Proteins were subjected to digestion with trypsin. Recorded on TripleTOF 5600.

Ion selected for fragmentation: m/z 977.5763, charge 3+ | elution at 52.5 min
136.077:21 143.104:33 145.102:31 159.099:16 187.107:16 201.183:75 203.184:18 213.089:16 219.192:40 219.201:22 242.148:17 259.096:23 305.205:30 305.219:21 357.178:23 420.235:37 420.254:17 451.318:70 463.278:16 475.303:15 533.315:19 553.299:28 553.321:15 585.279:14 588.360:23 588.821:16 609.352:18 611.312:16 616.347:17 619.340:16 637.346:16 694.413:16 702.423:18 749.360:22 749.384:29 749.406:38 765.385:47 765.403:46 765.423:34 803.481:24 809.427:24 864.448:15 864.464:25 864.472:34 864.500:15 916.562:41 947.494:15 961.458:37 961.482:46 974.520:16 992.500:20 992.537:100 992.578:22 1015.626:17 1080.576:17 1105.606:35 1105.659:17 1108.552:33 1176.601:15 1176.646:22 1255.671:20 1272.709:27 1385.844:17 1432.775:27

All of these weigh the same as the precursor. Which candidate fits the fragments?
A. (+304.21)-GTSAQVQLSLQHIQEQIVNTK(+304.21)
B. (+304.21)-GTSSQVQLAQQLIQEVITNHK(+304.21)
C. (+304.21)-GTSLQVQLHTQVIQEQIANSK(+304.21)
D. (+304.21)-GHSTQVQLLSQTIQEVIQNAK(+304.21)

Choose B, (+304.21)-GTSSQVQLAQQLIQEVITNHK(+304.21). In terms of matched b and y ions, the counts are 4 for A, 14 for B, 3 for C and 3 for D.

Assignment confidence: 0.99
Assignments:
357.178: internal QEV
451.318: y1
463.278: b2
609.352: a4
619.340: b4-18
637.346: b4
702.423: y3
765.403: b5
803.481: y4
864.472: b6
916.562: y5
974.520: b7-18
992.537: b7
1015.626: y6
1105.606: b8
1176.646: b9
1255.671: y8-17
1272.709: y8
1432.775: b11